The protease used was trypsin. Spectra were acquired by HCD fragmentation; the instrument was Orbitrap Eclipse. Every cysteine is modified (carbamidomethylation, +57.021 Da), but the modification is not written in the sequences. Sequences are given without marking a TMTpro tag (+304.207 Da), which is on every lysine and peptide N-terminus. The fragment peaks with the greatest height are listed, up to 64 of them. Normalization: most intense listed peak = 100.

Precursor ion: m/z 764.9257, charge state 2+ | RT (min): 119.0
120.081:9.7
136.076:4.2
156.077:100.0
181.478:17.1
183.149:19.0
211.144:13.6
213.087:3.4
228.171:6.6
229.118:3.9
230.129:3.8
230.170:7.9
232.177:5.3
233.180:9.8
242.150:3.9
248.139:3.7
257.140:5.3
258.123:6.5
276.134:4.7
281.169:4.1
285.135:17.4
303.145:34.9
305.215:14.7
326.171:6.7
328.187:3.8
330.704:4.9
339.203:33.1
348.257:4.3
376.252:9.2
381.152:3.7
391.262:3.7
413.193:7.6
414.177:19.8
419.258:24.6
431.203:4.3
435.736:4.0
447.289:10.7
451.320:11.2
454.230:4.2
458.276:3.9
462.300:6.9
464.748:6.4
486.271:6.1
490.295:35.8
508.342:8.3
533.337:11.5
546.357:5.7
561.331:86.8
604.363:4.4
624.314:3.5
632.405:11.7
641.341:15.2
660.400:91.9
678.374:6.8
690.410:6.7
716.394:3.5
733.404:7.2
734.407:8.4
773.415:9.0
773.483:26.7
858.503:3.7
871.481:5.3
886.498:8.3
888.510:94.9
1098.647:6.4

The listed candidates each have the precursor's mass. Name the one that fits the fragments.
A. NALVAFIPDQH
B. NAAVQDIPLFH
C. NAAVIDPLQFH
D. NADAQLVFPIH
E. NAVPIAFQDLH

C, that is, NAAVIDPLQFH.

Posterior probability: 99%
Interpreted peaks:
- y1, 156.077
- y2, 303.145
- y3, 431.203
- y5, 641.341
- b1, 419.258
- b2, 490.295
- b3, 561.331
- b4, 660.400
- b5, 773.483
- b6, 888.510
- b8, 1098.647
- y2-H2O, 285.135
- y3-H2O, 413.193
- y3-NH3, 414.177
- y5-NH3, 624.314
- b6-NH3, 871.481
- a1, 391.262
- a2, 462.300
- a3, 533.337
- a4, 632.405
- int(PL-CO), 183.149
- int(PL), 211.144
- int(DP), 213.087
- int(ID), 229.118
- int(LQ), 242.150
- int(QF-CO), 248.139
- int(QF), 276.134
- int(IDP), 326.171
- int(VID), 328.187
- int(PLQ), 339.203
- int(DPLQ), 454.230
- int(PLQF), 486.271
- imm(F), 120.081
- tag ion, 305.215